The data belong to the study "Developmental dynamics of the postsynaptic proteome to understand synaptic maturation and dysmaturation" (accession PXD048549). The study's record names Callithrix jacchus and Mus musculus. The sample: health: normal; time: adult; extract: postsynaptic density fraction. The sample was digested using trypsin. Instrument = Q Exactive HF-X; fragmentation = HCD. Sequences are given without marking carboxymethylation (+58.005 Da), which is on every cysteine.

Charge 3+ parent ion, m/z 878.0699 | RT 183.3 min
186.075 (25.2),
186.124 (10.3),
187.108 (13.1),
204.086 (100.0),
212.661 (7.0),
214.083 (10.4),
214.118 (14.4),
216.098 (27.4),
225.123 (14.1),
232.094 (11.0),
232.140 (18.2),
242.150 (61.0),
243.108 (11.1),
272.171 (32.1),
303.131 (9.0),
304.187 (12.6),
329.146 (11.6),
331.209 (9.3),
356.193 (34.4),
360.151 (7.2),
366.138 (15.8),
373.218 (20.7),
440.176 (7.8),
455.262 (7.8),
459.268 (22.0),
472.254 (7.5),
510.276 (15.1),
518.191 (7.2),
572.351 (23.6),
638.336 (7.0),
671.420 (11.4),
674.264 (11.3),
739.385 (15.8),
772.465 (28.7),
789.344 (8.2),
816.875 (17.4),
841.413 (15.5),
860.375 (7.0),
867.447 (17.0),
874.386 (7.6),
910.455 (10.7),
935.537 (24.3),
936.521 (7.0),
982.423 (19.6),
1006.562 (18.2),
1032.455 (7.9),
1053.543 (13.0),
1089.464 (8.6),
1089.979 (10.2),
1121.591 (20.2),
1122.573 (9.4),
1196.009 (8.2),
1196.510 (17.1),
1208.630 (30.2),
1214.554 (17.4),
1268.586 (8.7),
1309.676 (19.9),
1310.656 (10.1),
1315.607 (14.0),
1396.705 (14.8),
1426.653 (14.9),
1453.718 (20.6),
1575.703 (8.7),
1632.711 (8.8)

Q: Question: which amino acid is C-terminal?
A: It is arginine (R).

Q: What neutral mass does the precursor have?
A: Computed: 2631.188 Da. Method: (m/z − 1.00728) × 3.

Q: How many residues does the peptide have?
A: The peptide has 23 residues.

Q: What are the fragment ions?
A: y2 272.171 | y3 373.218 | y4 510.276 | y5 638.336 | y6 739.385 | y7 867.447 | y9 1053.543 | y10 1214.554 | y11 1315.607 | y13 1575.703 | y14(2+) 816.875 | y15(2+) 874.386 | y17(2+) 982.423 | y19(2+) 1089.464 | b2 242.150 | b3 356.193 | b4 455.262 | b2-17 225.123 | internal-NVD 329.146

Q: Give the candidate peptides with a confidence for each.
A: IQNVDVTDDGPYTCSVQTQHTPR
Confidence in the match: 99%